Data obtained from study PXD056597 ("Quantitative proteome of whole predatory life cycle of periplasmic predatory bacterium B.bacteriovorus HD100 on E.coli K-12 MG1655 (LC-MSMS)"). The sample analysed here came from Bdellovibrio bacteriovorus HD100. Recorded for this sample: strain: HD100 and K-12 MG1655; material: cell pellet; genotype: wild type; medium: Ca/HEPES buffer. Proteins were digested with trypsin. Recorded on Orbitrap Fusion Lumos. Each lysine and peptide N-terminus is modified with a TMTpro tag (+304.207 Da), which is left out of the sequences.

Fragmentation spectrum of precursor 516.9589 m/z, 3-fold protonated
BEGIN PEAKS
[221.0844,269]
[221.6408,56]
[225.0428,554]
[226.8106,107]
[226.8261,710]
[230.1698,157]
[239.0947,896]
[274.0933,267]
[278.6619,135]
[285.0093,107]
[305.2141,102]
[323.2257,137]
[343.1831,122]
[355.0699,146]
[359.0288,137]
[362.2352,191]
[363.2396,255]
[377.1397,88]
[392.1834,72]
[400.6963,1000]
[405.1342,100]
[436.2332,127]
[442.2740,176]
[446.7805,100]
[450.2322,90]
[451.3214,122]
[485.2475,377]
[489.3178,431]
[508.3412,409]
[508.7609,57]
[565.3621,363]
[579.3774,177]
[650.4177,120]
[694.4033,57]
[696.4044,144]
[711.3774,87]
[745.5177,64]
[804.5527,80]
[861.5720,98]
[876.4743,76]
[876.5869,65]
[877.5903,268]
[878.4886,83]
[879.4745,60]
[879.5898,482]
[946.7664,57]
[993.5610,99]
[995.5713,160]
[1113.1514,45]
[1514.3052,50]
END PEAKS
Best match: HNEDVAAGK
Confidence in the match: 99%
Calculated monoisotopic mass: 1547.8553 Da
Precursor mass error: -0.3 ppm
Explained intensity: 26%
Backbone bonds with an ion: 8 of 8
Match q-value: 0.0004
Precursor neutral mass: 1547.855 Da
Fragment matches: b1(2+) 221.6408 | b2(2+) 278.6619 | whole tag 305.2141 | b3(2+) 343.1831 | b4-NH3(2+) 392.1834 | b4(2+) 400.6963 | b1 442.2740 | b5(2+) 450.2322 | y1 451.3214 | y2 508.3412 | y3 579.3774 | y4 650.4177 | y7 993.5610